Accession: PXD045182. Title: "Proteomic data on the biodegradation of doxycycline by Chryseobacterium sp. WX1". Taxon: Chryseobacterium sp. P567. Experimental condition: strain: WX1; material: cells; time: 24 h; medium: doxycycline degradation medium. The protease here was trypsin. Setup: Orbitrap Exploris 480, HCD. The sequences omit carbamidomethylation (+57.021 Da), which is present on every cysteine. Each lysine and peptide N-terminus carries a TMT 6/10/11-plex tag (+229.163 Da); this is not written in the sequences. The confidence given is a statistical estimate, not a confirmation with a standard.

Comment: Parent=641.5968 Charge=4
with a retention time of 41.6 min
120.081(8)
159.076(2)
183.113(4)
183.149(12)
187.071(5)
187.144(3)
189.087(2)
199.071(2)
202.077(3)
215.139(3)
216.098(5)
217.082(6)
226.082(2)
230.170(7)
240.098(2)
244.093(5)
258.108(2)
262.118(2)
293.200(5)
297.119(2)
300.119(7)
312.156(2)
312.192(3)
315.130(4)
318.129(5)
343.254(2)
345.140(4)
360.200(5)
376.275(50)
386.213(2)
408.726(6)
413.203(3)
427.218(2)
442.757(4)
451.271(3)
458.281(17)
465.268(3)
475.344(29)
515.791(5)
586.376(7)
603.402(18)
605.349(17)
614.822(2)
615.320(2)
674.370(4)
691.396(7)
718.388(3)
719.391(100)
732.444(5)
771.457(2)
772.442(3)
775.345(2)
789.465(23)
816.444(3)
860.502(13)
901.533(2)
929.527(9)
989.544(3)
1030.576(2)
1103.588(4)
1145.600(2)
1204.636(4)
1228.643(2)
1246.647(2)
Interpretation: LDFNPITDTLTNEAGEQVK (confidence 99%)
Molecular formula: C107[13C]8H185N25[15N]2O38; Theoretical neutral mass: 2562.3583 Da; Intensity explained: 86%; Backbone bonds with an ion: 18 of 18; Order taken from the database: none
Identified fragments:
120.081(8) imm(F)
159.076(2) GE-CO internal
183.113(4) none
183.149(12) none
187.071(5) GE internal
187.144(3) IT-CO internal
189.087(2) TD-CO internal
199.071(2) TD-H2O internal
202.077(3) none
215.139(3) IT internal
216.098(5) TN internal
217.082(6) TD internal
226.082(2) NE-H2O internal
230.170(7) tag ion
240.098(2) EQ-H2O internal
244.093(5) NE internal
258.108(2) EQ internal
262.118(2) FN internal
293.200(5) none
297.119(2) NEA-H2O internal
300.119(7) TDT-H2O internal
312.156(2) none
312.192(3) PIT internal
315.130(4) NEA internal
318.129(5) TDT internal
343.254(2) b(1)
345.140(4) TNE internal
360.200(5) none
376.275(50) y(1)
386.213(2) none
408.726(6) none
413.203(3) none
427.218(2) PITD internal
442.757(4) none
451.271(3) none
458.281(17) b(2)
465.268(3) none
475.344(29) y(2)
515.791(5) none
586.376(7) y(3)-NH3
603.402(18) y(3)
605.349(17) b(3)
614.822(2) none
615.320(2) none
674.370(4) none
691.396(7) a(4)
718.388(3) none
719.391(100) b(4)
732.444(5) y(4)
771.457(2) y(5)-H2O
772.442(3) y(5)-NH3
775.345(2) none
789.465(23) y(5)
816.444(3) b(5)
860.502(13) y(6)
901.533(2) a(6)
929.527(9) b(6)
989.544(3) y(7)
1030.576(2) b(7)
1103.588(4) y(8)
1145.600(2) b(8)
1204.636(4) y(9)
1228.643(2) b(9)-H2O
1246.647(2) b(9)